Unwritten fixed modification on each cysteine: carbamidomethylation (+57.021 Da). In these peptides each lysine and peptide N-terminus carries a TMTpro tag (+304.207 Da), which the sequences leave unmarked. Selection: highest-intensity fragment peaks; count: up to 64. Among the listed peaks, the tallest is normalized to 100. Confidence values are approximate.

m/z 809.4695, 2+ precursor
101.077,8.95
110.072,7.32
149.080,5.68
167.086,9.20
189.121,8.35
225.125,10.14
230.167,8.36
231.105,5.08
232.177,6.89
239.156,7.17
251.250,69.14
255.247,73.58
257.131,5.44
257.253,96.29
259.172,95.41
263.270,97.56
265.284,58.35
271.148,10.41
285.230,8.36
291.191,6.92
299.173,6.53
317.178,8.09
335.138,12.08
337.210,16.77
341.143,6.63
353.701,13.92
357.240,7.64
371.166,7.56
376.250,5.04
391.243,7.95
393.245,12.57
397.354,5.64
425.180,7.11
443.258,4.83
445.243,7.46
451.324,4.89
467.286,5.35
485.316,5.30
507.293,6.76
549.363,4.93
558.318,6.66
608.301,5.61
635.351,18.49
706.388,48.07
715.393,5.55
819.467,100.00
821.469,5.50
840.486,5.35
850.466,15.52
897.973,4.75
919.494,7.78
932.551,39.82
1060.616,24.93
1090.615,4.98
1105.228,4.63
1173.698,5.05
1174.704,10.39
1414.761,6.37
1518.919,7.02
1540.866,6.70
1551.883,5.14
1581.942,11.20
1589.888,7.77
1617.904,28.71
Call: AMQALLQIQQGL (confident, 99%)
Modified residues: only the fixed ones; Molecular formula: C65[13C]7H125N17[15N]2O20S; Theoretical neutral mass: 1616.9245 Da; Precursor error: -0.0 ppm; Matched intensity: 25%; Observed mass: 1616.924 Da; Cleavage: one end was not made by the enzyme; Residues the ladder does not order: G11-L12
Assignments:
y(2) 189.12
y(3)-H2O 299.17
y(3) 317.18
b(1) 376.25
y(4) 445.24
b(2) 507.29
y(5) 558.32
b(3) 635.35
b(4) 706.39
b(5) 819.47
b(6) 932.55
b(7) 1060.62
b(8) 1173.70

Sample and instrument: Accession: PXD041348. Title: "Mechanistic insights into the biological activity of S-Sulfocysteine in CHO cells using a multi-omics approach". The biological material was derived from Cricetulus griseus. The digesting enzyme was trypsin. The measurements were made on timsTOF Pro.